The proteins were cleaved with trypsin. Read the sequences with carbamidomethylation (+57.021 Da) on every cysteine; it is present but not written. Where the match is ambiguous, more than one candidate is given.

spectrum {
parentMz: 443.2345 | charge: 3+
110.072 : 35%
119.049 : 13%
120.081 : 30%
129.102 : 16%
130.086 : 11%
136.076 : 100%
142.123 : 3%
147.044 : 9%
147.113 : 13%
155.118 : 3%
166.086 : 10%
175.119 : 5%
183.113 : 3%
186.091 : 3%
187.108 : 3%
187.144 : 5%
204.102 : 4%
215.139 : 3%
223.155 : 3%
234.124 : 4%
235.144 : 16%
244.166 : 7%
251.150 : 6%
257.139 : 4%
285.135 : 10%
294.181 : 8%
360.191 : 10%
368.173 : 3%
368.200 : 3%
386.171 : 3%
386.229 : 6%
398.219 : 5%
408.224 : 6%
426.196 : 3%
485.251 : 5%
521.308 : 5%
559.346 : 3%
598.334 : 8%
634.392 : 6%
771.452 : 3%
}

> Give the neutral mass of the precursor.
Neutral mass: 1326.682 Da; formula: (m/z − 1.00728) × 3.

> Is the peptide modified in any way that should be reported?
Yes. To be listed: oxidation on M3.

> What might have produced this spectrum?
{"YVM[+15.9949]FHLINFK": "99%"}

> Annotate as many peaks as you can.
ion	m/z
y1	147.11
y2	294.18
y3	408.22
y4	521.31
y5	634.39
y6	771.45
y6++	386.23
y1-H2O	129.10
y1-NH3	130.09
a2	235.14
int HL-CO	223.16
int HL	251.15
int FH-CO	257.14
int FH	285.14
int FHL	398.22
imm H	110.07
imm F	120.08
imm Y	136.08

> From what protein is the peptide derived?
Major urinary protein (P02761), residues 119 to 128 (shared; other genes: 5).

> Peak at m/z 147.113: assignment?
At m/z 147.113 the ion is y1, which denotes the last residue (K), charge 1+.

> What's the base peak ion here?
At m/z 136.076: imm Y, corresponding to the immonium ion of tyrosine.